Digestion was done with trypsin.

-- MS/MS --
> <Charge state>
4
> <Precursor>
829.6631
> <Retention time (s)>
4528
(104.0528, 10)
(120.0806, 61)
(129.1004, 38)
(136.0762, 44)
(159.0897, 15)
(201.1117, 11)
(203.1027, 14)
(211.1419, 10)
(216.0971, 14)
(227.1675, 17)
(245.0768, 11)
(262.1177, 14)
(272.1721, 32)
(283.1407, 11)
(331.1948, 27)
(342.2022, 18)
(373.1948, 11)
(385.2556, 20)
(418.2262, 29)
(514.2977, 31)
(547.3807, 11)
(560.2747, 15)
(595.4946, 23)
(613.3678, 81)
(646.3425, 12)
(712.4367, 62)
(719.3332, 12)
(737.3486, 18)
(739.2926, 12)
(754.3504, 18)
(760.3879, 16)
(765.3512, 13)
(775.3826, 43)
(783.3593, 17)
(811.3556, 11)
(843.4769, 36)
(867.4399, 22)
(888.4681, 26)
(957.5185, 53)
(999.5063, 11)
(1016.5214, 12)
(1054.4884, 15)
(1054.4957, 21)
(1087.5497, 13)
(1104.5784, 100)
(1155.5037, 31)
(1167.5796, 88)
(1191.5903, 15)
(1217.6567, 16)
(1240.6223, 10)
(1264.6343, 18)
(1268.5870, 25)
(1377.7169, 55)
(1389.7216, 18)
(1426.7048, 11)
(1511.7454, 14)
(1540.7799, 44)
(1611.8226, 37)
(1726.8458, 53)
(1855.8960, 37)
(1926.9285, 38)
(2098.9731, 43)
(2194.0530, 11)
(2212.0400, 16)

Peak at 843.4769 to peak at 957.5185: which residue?
The observed gap, 114.0416, agrees with the residue mass of asparagine (N), 114.0429.

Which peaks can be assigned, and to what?
y2 272.1721, y3 385.2556, y4 514.2977, y5 613.3678, y6 712.4367, y7 843.4769, y8 957.5185, y9 1104.5784, y12 1389.7216, b10 1054.4957, b11 1167.5796, b12 1264.6343, b13 1377.7169, b14 1540.7799, b15 1611.8226, b16 1726.8458, b17 1855.8960, b18 1926.9285, b20 2098.9731, b21 2212.0400, b3-H2O 283.1407, b21-H2O 2194.0530, int(DE) 245.0768, int(FN) 262.1177, int(VEI) 342.2022, int(PLYAD) 560.2747, immonium M 104.0528, immonium F 120.0806, immonium Y 136.0762

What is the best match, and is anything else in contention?
DGKPVSAFHDIPLYADEAN(deam)GIFNMVVEIPR
Match confidence: 0.95
Also possible: -

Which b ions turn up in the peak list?
b10, b11, b12, b13, b14, b15, b16, b17, b18, b20 and b21.

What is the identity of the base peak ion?
mz=1104.5784; ion=y9; description=the last 9 residues (FNMVVEIPR), charge 1+

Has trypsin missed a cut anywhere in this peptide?
None present.

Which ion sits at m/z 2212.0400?
m/z 2212.0400 corresponds to b21, i.e. the first 21 residues (DGKPVSAFHDIPLYADEANGI), charge 1+.